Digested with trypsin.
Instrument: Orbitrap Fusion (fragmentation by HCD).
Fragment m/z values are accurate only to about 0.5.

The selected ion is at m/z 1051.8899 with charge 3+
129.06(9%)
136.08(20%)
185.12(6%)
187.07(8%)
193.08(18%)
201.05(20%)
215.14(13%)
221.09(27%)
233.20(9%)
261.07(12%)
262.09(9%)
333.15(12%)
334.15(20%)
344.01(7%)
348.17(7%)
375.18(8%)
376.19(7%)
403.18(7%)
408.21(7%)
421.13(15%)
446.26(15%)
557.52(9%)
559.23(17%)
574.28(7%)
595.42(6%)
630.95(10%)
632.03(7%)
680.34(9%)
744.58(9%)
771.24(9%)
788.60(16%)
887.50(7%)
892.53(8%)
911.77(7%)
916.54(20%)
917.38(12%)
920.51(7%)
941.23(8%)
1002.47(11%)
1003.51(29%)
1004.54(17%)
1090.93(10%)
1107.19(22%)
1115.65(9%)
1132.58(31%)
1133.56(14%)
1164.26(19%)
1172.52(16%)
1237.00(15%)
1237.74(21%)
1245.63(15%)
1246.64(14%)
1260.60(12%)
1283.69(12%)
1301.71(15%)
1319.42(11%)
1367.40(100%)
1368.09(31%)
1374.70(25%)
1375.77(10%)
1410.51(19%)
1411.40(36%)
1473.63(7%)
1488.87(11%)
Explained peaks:
262.09: y2+
333.15: y3+
446.26: y4+
559.23: y5+
916.54: y8+
1003.51: y9+
1132.58: y10+
1245.63: y11+
1374.70: y12+
1473.63: y13+
1107.19: y20++
1237.00: y22++
1367.40: y24++
911.77: y24+++
221.09: b2+
334.15: b3+
421.13: b4+
1411.40: b25++
129.06: y1-H2O+
1115.65: y10-NH3+
403.18: b4-H2O+
1002.47: b18-H2O++
193.08: a2+
136.08: immonium Y
917.38: y8+ iso1
1004.54: y9+ iso1
1133.56: y10+ iso1
1246.64: y11+ iso1
1375.77: y12+ iso1
Best candidate: GYLSPYFINK[Acetyl]PETGAVELESPFILLADK (tentative)
Neutral mass: 3152.648 Da